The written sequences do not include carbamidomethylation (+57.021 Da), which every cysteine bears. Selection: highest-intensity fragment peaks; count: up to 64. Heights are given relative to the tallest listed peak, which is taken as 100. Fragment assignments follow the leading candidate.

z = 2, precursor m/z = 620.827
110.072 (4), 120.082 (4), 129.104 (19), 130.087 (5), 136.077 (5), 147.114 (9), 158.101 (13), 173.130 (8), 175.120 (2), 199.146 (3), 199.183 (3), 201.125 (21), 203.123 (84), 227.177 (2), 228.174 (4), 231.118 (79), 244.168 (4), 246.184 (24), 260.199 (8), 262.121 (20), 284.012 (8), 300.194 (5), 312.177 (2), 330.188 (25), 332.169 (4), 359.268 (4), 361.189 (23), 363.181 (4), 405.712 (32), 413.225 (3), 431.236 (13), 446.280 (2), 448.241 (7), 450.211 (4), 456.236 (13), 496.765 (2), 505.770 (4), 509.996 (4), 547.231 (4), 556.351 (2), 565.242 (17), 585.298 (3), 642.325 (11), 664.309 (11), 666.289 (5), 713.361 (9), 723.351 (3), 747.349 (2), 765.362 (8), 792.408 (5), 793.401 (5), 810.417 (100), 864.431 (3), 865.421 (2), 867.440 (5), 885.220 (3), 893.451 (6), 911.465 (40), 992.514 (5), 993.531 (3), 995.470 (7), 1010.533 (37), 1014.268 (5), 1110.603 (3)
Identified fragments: 147.114 y1 +K, 246.184 y2 +V, 448.241 y4 +SD, 585.298 y5 +H, 642.325 y6 +G, 713.361 y7 +A, 810.417 y8 +P, 405.712 y8 2+, 911.465 y9 +T, 456.236 y9 2+, 1010.533 y10 +V, 505.770 y10 2+, 231.118 b2 +MV, 330.188 b3 +V, 431.236 b4 +T, 793.401 b8, 995.470 b10 +SD, 129.104 y1-H2O, 130.087 y1-NH3, 228.174 y2-H2O, 792.408 y8-H2O, 893.451 y9-H2O, 496.765 y10-H2O 2+, 312.177 b3-H2O, 413.225 b4-H2O, 203.123 a2, 173.130 internal-VT-CO, 199.146 internal-VV, 201.125 internal-VT, 300.194 internal-VVT, 363.181 internal-PAGH, 450.211 internal-PAGHS, 565.242 internal-PAGHSD, 110.072 imm. H
Potential peptides:
1. MVVTPAGHSDVK - very strong
Mods: none | Elemental formula: C53H89N15O17S | Intensity explained: 78% | Protein's organism: Homo sapiens | Precursor neutral mass: 1239.639 Da

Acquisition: Sample source (organism): Homo sapiens. Fragmentation used: HCD.